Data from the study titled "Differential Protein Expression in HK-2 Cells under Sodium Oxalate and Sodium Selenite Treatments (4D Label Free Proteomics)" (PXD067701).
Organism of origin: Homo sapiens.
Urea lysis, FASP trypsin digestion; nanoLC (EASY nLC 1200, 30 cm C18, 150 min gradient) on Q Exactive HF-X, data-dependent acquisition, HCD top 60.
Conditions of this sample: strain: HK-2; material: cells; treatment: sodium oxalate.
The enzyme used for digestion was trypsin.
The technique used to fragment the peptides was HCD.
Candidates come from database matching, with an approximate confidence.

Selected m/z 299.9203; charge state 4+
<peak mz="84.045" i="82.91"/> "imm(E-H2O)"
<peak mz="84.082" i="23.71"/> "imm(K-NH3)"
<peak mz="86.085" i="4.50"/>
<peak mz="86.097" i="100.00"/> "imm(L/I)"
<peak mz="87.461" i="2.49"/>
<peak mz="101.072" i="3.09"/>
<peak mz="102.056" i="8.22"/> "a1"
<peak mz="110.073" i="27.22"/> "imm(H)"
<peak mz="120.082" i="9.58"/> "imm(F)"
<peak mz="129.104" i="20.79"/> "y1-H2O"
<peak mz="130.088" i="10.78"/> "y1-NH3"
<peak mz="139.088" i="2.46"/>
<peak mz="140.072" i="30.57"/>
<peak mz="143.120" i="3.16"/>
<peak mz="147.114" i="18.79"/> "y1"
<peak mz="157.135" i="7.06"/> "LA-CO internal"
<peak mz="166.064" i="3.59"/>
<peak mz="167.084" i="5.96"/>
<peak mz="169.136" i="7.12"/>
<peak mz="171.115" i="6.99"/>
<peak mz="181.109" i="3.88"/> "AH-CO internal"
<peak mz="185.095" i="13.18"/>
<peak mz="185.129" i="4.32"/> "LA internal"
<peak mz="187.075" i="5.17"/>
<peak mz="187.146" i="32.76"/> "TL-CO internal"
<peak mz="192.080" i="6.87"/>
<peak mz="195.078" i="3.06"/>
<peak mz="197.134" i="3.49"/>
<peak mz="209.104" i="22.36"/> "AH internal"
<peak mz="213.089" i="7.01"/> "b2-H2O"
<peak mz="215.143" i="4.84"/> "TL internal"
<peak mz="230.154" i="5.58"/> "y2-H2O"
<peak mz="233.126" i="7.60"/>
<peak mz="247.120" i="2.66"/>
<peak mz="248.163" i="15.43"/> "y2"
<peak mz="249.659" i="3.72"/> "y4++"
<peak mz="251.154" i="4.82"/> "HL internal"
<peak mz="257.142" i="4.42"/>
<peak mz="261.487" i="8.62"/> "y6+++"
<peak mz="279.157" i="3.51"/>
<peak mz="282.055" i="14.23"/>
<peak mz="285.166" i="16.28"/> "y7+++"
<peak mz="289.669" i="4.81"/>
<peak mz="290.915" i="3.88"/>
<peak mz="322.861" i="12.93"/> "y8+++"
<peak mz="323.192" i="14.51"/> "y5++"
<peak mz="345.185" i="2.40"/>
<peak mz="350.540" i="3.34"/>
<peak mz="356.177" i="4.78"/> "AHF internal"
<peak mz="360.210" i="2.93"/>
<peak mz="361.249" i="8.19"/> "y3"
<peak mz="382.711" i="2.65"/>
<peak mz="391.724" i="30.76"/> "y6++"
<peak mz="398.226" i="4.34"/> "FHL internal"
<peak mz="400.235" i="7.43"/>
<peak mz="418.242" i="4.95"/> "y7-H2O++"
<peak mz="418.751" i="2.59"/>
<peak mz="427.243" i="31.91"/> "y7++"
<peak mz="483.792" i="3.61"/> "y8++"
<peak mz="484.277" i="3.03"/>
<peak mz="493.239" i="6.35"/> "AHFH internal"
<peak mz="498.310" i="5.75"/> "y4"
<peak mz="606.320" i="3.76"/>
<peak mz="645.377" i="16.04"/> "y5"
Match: ETLAHFHLTK [99%]
PTMs: none; Molecular formula: C55H85N15O15; Monoisotopic mass: 1195.6350 Da; Mass error: +14.3 ppm; Bond coverage: 8 of 9; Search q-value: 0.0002; Protein match: Hexokinase-1 (HK1, P19367); Residues: 472-481; Protein's organism: Homo sapiens